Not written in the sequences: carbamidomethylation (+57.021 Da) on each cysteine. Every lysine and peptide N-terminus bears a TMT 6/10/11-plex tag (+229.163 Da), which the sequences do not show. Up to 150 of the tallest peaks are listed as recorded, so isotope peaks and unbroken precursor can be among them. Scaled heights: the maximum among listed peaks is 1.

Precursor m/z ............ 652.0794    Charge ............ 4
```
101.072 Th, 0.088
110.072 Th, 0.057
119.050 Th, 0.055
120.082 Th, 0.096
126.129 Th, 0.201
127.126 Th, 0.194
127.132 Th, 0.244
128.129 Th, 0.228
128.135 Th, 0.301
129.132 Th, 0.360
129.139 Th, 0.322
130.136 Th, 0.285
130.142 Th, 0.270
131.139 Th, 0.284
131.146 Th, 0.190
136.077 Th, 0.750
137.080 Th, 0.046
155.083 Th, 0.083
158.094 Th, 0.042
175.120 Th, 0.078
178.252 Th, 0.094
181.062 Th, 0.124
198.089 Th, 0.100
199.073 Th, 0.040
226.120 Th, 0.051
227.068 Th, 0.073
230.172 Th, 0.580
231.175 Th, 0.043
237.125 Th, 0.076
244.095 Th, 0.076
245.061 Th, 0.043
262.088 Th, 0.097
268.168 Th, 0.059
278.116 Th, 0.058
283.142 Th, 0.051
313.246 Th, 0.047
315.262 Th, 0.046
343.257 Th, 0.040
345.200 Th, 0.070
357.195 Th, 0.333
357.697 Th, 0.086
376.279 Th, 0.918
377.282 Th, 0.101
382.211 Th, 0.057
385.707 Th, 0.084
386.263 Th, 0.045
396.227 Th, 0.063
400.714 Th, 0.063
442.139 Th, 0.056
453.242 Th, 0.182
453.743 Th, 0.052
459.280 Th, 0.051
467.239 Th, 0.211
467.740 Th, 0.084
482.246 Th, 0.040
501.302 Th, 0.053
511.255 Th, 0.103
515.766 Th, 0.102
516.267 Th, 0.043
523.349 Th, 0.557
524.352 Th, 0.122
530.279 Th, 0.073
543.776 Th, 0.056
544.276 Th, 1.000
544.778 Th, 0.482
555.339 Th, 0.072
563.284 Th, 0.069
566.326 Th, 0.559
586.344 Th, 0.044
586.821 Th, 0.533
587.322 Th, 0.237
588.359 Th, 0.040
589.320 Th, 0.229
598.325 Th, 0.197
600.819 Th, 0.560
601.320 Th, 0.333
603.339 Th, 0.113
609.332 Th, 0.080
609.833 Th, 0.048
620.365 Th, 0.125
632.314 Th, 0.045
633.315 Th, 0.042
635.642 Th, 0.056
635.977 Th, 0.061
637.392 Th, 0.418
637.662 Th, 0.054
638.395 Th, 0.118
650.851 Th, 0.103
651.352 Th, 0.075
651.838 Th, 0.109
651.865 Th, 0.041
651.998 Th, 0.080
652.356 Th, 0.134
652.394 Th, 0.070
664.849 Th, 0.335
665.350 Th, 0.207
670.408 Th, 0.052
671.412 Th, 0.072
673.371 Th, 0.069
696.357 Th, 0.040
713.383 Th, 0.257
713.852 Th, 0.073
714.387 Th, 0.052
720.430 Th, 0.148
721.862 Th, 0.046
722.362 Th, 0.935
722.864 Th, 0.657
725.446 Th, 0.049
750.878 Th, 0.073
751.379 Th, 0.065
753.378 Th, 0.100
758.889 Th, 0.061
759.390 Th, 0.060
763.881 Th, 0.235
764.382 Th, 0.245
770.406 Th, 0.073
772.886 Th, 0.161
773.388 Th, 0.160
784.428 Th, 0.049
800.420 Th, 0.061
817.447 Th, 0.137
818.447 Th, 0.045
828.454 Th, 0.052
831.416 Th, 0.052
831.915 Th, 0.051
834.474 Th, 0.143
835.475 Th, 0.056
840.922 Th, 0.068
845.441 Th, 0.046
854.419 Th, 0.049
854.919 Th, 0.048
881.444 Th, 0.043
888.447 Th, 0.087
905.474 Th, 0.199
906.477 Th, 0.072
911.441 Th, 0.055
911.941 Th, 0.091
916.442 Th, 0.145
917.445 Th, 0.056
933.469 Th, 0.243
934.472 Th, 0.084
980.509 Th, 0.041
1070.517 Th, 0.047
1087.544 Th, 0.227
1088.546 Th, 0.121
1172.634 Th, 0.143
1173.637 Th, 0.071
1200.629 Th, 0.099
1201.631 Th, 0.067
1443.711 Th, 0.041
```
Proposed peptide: DRPDGYPGLQDTYNM[+15.9949]NFK
Estimated confidence: almost certain
PTMs: oxidation on M15 | Chemical formula: C109[13C]8H175N27[15N]2O36S | Theoretical neutral mass: 2604.2684 Da | Mass error: +7.7 ppm | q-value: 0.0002 | Protein: Substrate-binding region of ABC-type glycine betaine transport system (Dhaf_2802, B8FXA7) | Observed mass: 2604.288 Da | Stretches of unproven order: P3-D4
Fragment ions: 376.279 is y1 | 523.349 is y2 | 637.392 is y3 | 784.428 is y4 | 345.200 is b1 | 501.302 is b2 | 713.383 is b4 | 357.195 is b4^2 | 770.406 is b5 | 385.707 is b5^2 | 933.469 is b6 | 467.239 is b6^2 | 515.766 is b7^2 | 1087.544 is b8 | 544.276 is b8^2 | 1200.629 is b9 | 600.819 is b9^2 | 664.849 is b10^2 | 1443.711 is b11 | 722.362 is b11^2 | 772.886 is b12^2 | 854.419 is b13^2 | 911.441 is b14^2 | 620.365 is y3-NH3 | 720.430 is y4-CH4SO | 834.474 is y5-CH4SO | 881.444 is y5-NH3 | 750.878 is y10-H2O^2 | 696.357 is b4-NH3 | 753.378 is b5-NH3 | 916.442 is b6-NH3 | 1070.517 is b8-NH3 | 713.852 is b11-NH3^2 | 763.881 is b12-H2O^2 | 905.474 is a6 | 1172.634 is a9 | 155.083 is internal-PG | 244.095 is internal-QD | 262.088 is internal-NM[+15.9949] | 268.168 is internal-PGL | 278.116 is internal-YN | 396.227 is internal-PGLQ | 511.255 is internal-PGLQD | 101.072 is imm(Q) | 120.082 is imm(F) | 136.077 is imm(Y) | 230.172 is cleaved tag | 126.129 is reporter ion | 127.126 is reporter ion | 127.132 is reporter ion | 128.129 is reporter ion | 128.135 is reporter ion | 129.132 is reporter ion | 129.139 is reporter ion | 130.136 is reporter ion | 130.142 is reporter ion | 131.139 is reporter ion | 131.146 is reporter ion | 137.080 is imm(Y) 13C | 231.175 is cleaved tag 13C | 357.697 is b4^2 13C | 377.282 is y1 13C | 467.740 is b6^2 13C | 516.267 is b7^2 13C | 524.352 is y2 13C | 544.778 is b8^2 13C | 601.320 is b9^2 13C | 638.395 is y3 13C | 665.350 is b10^2 13C | 714.387 is b4 13C | 722.864 is b11^2 13C | 751.379 is y10-H2O^2 13C | 764.382 is b12-H2O^2 13C | 773.388 is b12^2 13C | 835.475 is y5-CH4SO 13C | 854.919 is b13^2 13C | 906.477 is a6 13C | 911.941 is b14^2 13C | 917.445 is b6-NH3 13C | 934.472 is b6 13C | 1088.546 is b8 13C | 1173.637 is a9 13C | 1201.631 is b9 13C

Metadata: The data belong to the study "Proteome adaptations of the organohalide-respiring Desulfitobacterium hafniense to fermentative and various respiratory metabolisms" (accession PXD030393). Sample source (organism): Desulfitobacterium hafniense DCB-2. Sample conditions: strain: DCB-2; material: cells; extract: OFF-Gel peptide fraction; fraction: 01. Digested with trypsin. These are HCD spectra acquired on Orbitrap Fusion Lumos.